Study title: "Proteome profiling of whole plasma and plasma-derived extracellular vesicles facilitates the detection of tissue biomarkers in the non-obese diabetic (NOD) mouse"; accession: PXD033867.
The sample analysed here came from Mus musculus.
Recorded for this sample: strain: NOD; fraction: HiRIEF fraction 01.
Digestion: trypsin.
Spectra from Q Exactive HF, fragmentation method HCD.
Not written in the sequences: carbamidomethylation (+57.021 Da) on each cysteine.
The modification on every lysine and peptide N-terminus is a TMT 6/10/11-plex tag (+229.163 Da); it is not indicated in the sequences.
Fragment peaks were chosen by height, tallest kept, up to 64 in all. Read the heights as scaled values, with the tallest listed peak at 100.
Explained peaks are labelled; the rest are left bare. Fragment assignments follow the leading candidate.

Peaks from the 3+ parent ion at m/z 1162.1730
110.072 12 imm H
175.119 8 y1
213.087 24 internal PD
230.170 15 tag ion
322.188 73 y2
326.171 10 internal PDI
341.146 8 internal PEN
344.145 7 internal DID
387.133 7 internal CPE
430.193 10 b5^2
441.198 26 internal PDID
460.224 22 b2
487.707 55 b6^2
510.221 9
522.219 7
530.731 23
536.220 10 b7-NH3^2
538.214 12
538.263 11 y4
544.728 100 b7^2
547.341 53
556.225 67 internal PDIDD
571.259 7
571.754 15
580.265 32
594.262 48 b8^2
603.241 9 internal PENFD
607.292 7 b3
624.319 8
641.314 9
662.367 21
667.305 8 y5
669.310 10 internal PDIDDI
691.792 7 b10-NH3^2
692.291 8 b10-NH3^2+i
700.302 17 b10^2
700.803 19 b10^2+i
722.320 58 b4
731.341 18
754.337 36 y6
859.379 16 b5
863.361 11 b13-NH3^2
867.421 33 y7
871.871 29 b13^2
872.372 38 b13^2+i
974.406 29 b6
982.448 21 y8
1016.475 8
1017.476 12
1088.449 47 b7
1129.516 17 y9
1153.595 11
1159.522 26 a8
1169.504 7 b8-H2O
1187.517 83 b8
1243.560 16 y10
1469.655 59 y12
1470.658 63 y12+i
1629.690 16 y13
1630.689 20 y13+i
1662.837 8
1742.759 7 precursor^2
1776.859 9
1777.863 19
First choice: DDFDHDNVPDIDDICPENFDISETDFR, 0.99
Modified residues: only the fixed ones | Monoisotopic mass: 3483.4888 Da | Mass error: +2.4 ppm | Protein: Thrombospondin-1 (Thbs1, P35441) | Protein's organism: Mus musculus